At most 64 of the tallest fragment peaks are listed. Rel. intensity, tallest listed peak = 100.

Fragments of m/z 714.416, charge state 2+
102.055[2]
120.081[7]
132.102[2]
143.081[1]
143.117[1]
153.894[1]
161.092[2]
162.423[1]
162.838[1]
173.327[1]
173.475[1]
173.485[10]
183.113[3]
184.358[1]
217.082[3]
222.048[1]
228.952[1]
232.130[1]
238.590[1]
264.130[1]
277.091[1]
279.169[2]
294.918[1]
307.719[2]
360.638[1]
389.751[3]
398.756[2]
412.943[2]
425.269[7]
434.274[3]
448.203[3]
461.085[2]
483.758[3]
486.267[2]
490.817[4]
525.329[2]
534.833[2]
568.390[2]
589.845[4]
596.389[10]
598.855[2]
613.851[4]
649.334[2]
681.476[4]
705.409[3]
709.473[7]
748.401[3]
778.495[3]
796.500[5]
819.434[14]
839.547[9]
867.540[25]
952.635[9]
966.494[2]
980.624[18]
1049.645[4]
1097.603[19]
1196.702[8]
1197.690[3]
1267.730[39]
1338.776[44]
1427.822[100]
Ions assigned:
1427.822  prec
1338.776  b(14)
1267.730  b(13)
867.540  b(9)
980.624  b(10)
596.389  b(6)
952.635  a(10)
839.547  a(9)
1196.702  b(12)
709.473  b(7)
425.269  b(9)-H2O++
796.500  b(8)
1049.645  b(11)-H2O
490.817  b(10)++
589.845  b(12)-H2O++
681.476  a(7)
389.751  b(8)-H2O++
705.409  prec-H2O++
778.495  b(8)-H2O
217.082  int(SE)
448.203  y(5)
434.274  b(9)++
398.756  b(8)++
598.855  b(12)++
525.329  b(11)-H2O++
568.390  a(6)
102.055  immonium E
161.092  y(2)
143.081  y(2)-H2O
232.130  y(3)
Leading candidate: RILGGVISAISEAAA [0.99]
Elemental formula: C62H110N18O20
Monoisotopic mass: 1426.8144 Da
Intensity explained: 76%
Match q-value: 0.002
Residues whose order the peaks leave open: R1-V6, S11-E12

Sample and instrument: The sample is from Homo sapiens. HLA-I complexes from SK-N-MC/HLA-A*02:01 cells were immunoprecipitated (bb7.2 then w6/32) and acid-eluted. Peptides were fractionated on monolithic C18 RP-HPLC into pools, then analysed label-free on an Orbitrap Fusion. Was there a digestion step? No, the peptides were measured without protease treatment. Tandem mass spectra were obtained on Orbitrap Fusion.